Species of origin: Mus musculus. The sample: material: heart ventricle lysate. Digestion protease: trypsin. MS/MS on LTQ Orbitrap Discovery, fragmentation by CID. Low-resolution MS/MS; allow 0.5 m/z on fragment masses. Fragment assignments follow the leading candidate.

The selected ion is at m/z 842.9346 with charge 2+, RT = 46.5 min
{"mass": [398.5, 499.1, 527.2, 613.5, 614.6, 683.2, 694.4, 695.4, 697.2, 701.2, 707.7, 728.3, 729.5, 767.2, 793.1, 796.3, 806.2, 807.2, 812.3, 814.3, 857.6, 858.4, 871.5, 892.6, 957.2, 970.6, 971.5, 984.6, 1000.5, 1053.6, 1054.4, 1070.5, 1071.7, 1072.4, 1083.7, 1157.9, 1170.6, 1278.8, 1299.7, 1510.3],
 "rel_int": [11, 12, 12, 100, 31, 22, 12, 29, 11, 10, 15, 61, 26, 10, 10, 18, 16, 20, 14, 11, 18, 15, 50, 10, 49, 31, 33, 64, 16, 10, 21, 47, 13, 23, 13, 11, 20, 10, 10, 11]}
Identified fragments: [(613.5, "y5"), (728.3, "y6 +D"), (871.5, "y7 +E(+14.02)"), (984.6, "y8 +I"), (1083.7, "y9 +V"), (1170.6, "y10 +S"), (1299.7, "y11 +E"), (701.2, "b6"), (814.3, "b7 +I"), (957.2, "b8 +E(+14.02)"), (1072.4, "b9 +D"), (683.2, "b6-H2O"), (796.3, "b7-H2O"), (1054.4, "b9-H2O"), (614.6, "y5 M+1")]
Potential peptides:
#1 WAQESVIE(+14.02)DPELVR - 0.90
Mods: methylation on E8 | Calculated monoisotopic mass: 1683.8468 Da | Mass error: +4.7 ppm | Precursor neutral mass: 1683.855 Da | Order not shown by the fragments: W1-Q3, P10-R14